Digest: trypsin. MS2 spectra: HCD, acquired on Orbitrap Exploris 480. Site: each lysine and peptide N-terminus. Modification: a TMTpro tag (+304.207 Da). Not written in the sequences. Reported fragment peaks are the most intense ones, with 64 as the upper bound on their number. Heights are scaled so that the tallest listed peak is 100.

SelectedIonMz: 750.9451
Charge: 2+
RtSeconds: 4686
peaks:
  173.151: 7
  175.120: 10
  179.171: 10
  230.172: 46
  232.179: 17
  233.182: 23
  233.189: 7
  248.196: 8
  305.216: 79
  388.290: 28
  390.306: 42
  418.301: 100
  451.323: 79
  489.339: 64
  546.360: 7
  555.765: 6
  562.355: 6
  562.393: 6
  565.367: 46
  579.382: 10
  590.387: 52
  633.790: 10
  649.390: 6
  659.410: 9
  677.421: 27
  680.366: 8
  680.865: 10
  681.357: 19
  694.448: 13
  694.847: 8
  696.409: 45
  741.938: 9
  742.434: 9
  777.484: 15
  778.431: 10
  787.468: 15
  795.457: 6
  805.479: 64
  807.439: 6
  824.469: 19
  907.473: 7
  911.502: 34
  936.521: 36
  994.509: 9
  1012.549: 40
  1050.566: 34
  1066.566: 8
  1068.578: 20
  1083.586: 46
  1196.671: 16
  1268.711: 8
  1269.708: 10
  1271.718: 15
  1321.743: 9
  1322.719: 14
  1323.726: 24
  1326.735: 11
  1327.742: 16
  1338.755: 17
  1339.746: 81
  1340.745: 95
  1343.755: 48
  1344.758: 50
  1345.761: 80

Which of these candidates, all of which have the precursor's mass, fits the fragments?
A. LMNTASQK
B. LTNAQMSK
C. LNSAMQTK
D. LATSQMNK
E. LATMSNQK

Option D.

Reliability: near certain
Identified fragments: 305.22 (cleaved tag) | 390.31 (a1) | 418.30 (b1) | 451.32 (y1) | 489.34 (b2) | 562.39 (a3) | 565.37 (y2) | 590.39 (b3) | 659.41 (b4-18) | 677.42 (b4) | 696.41 (y3) | 741.94 (parent-18(2+)) | 742.43 (parent-17(2+)) | 777.48 (a5) | 787.47 (b5-18) | 805.48 (b5) | 807.44 (y4-17) | 824.47 (y4) | 911.50 (y5) | 936.52 (b6) | 1012.55 (y6) | 1050.57 (b7) | 1066.57 (y7-17) | 1083.59 (y7)